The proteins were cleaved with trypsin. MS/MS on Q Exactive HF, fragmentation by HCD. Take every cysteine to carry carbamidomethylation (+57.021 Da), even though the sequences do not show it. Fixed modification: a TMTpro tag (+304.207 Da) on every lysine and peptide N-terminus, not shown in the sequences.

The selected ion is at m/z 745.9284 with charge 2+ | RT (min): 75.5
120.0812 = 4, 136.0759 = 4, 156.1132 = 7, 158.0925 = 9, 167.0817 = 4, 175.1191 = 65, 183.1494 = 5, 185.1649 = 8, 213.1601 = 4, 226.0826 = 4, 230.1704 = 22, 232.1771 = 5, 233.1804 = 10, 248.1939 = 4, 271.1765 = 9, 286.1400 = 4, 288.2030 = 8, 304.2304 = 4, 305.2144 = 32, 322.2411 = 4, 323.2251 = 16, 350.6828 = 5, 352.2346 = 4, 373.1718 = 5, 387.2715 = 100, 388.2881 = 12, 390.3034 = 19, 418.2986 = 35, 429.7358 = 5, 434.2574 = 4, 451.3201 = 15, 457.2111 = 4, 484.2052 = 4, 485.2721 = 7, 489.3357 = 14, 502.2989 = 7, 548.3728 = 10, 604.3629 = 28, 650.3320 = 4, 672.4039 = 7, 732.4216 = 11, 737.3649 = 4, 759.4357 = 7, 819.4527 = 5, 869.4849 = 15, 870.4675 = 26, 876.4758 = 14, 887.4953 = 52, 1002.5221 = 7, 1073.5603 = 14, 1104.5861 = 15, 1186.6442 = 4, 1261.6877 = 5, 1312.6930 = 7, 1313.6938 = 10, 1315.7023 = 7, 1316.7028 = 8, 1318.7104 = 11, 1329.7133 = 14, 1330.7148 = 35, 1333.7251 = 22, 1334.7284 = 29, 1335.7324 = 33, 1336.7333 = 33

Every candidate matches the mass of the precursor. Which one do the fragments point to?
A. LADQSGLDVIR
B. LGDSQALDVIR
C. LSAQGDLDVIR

A, LADQSGLDVIR. Count the b and y ions that match: 16 for A, 8 for B and 8 for C.

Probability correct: 99%
Peak assignments:
- y(1)-NH3, 158.0925
- y(1), 175.1191
- internal-VI-CO, 185.1649
- internal-VI, 213.1601
- y(2)-NH3, 271.1765
- internal-GLD, 286.1400
- y(2), 288.2030
- intact tag, 305.2144
- internal-SGLD, 373.1718
- y(3), 387.2715
- a(1), 390.3034
- b(1), 418.2986
- y(4)-NH3, 485.2721
- b(2), 489.3357
- y(4), 502.2989
- b(3), 604.3629
- y(6), 672.4039
- b(4), 732.4216
- y(7), 759.4357
- b(5), 819.4527
- y(8)-H2O, 869.4849
- y(8)-NH3, 870.4675
- b(6), 876.4758
- y(8), 887.4953
- y(9), 1002.5221
- y(10), 1073.5603
- b(8), 1104.5861